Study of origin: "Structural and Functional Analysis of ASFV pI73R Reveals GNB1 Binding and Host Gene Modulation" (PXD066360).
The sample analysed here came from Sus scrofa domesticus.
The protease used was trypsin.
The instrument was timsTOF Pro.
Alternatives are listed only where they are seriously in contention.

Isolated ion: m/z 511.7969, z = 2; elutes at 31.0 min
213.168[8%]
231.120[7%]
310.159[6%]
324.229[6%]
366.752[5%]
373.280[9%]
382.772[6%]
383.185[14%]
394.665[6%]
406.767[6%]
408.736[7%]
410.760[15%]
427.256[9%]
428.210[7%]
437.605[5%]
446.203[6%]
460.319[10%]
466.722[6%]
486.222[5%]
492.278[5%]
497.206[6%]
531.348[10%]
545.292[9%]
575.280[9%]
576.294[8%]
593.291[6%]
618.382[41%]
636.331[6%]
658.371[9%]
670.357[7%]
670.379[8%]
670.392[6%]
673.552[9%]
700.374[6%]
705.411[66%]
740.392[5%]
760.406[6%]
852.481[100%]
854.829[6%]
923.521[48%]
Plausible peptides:
1. VAFSSASLLK (prob. 99%)
Modified residues: none | Formula: C47H79N11O14 | Theoretical neutral mass: 1021.5808 Da | Matched intensity: 55% | Cleavages seen: 7 of 9 | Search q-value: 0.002 | From protein: Acyl-CoA thioesterase 9 (ACOT9, A0A8W4FG64) | Observed mass: 1021.579 Da
Fragment annotation: y8+ (852.48) | y7+ (705.41) | y9+ (923.52) | y6+ (618.38) | y5+ (531.35) | y4+ (460.32) | y3+ (373.28)